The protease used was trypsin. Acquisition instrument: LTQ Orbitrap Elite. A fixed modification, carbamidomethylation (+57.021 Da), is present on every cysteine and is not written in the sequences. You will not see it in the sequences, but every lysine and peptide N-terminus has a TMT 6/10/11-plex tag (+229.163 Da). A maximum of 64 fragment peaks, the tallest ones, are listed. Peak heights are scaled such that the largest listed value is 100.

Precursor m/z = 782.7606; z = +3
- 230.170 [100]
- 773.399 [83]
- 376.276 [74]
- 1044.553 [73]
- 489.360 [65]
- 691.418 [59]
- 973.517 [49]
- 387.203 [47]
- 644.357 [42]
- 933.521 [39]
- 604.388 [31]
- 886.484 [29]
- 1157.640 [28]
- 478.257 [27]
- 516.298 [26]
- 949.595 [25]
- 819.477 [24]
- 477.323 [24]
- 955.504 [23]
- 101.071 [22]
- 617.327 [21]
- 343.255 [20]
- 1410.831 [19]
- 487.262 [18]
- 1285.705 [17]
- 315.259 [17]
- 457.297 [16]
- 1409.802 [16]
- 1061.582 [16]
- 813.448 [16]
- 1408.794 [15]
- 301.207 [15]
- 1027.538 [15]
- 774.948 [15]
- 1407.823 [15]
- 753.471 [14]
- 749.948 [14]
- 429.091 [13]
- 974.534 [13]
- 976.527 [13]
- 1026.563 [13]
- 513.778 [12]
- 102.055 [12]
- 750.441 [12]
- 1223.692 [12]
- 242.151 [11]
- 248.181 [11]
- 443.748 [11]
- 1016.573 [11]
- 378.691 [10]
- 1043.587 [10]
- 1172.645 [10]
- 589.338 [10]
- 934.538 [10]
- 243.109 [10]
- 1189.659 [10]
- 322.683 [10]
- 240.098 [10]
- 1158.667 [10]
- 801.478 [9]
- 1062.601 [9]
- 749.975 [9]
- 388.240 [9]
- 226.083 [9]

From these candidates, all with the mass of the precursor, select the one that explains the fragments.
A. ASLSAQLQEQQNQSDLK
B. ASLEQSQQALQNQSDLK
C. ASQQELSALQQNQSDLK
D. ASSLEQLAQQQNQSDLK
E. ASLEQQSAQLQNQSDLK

Choice C (ASQQELSALQQNQSDLK).

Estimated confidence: secure
Peak labels:
376.276,y1 +K
489.360,y2 +L
604.388,y3 +D
691.418,y4 +S
819.477,y5 +Q
933.521,y6 +N
1061.582,y7 +Q
301.207,b1 +A
388.240,b2 +S
516.298,b3 +Q
644.357,b4 +Q
773.399,b5 +E
886.484,b6 +L
973.517,b7 +S
1044.553,b8 +A
1157.640,b9 +L
1285.705,b10 +Q
955.504,b7-H2O
242.151,int LQ
243.109,int QN
101.071,Q immonium
102.055,E immonium
230.170,whole tag